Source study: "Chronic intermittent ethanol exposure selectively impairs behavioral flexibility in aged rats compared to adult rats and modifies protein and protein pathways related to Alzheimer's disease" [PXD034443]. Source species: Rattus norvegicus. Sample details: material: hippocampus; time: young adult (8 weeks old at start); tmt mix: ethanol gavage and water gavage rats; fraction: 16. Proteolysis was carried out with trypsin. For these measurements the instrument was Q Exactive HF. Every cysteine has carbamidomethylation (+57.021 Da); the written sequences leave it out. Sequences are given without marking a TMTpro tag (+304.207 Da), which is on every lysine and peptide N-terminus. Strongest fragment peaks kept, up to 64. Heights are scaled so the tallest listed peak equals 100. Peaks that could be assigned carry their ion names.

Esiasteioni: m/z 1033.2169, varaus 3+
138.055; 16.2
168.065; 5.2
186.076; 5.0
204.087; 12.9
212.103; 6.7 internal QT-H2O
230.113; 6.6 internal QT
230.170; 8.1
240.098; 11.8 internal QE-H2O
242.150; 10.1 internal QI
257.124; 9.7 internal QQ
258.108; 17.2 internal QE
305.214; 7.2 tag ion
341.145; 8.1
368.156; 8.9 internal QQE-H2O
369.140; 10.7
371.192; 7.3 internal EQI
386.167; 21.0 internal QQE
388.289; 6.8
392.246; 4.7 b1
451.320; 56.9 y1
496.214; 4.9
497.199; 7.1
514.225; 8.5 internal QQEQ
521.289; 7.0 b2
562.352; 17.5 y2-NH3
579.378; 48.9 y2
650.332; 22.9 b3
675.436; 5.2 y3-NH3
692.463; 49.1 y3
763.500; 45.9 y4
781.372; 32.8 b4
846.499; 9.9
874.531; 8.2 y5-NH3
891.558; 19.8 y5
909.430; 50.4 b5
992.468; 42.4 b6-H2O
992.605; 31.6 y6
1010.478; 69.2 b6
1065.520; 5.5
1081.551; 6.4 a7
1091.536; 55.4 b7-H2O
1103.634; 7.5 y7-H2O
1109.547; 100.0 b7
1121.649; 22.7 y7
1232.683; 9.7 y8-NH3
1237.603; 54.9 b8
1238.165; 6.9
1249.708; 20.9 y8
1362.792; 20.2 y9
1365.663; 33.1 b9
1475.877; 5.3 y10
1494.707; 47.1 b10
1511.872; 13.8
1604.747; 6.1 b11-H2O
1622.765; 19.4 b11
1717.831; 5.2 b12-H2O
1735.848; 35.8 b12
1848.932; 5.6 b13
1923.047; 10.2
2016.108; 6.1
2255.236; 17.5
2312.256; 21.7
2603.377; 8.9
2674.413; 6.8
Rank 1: SEEMQTVQQEQILQETQALQK (very strong, 99%)
Elemental formula: C119[13C]14H223N31[15N]4O46S
Theoretical neutral mass: 3096.6258 Da
Matched intensity: 85%
Cleavages seen: 20 of 20
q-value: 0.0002
Taxon: Rattus norvegicus
Stretches of unproven order: none